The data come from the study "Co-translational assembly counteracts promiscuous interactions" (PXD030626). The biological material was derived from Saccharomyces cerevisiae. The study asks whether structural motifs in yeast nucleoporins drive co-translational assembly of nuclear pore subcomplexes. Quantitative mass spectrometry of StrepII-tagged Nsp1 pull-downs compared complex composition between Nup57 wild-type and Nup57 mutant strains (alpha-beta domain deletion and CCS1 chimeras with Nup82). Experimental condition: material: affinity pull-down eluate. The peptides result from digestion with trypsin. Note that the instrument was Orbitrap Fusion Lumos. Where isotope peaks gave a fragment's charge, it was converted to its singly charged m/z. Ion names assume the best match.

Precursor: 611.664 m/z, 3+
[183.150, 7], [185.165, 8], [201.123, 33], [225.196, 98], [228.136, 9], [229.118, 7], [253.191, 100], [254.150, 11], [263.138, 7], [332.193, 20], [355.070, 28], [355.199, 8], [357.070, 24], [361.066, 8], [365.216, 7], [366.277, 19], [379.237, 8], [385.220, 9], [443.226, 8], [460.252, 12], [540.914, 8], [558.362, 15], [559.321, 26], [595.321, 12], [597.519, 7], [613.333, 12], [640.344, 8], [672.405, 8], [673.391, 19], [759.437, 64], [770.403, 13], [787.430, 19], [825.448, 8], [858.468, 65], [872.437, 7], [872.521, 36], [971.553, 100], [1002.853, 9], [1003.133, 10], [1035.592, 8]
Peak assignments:
201.123 b2
254.150 b3-H2O
332.193 y3
355.199 b4-H2O
443.226 y4-NH3
460.252 y4
559.321 y5
672.405 y6
759.437 y7
872.521 y8
1035.592 y9
Peptide: SLATVYYYLSLVQGQK [very high, 99%]
PTMs: none | Formula: C86H133N19O25 | Matched intensity: 26% | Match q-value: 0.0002 | From protein: Proteasome activator BLM10 (BLM10, P43583) | Position in protein: 262-277 | Species: Saccharomyces cerevisiae | Precursor neutral mass: 1831.970 Da